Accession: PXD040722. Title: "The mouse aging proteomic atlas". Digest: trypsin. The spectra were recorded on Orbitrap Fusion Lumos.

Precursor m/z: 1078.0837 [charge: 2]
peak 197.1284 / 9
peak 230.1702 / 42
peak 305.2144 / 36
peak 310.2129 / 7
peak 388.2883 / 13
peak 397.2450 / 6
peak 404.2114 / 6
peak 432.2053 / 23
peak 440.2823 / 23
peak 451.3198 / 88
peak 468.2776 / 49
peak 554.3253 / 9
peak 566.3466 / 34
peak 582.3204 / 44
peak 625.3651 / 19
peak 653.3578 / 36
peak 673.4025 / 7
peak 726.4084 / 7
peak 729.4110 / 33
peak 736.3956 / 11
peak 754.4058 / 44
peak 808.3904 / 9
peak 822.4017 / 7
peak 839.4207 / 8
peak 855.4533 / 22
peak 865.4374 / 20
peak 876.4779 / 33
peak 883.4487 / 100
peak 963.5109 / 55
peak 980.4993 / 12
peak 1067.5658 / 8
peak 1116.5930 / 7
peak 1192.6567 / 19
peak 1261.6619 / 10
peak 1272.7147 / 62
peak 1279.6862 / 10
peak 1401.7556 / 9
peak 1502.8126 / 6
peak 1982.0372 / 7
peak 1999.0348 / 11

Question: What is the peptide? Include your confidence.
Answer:
  (+304.21)-YNATEPVISFYDK(+304.21) (prob. 99%)

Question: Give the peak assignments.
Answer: internal PV 197.1284, whole tag 305.2144, internal PVI 310.2129, internal PVIS 397.2450, a1 440.2823, y1 451.3198, b1 468.2776, a2 554.3253, y2 566.3466, b2 582.3204, a3 625.3651, b3 653.3578, a4 726.4084, y3 729.4110, b4-H2O 736.3956, b4 754.4058, a5 855.4533, b5-H2O 865.4374, y4 876.4779, b5 883.4487, y5 963.5109, b6 980.4993, b8 1192.6567, y8 1272.7147, b9 1279.6862, y9 1401.7556, y10 1502.8126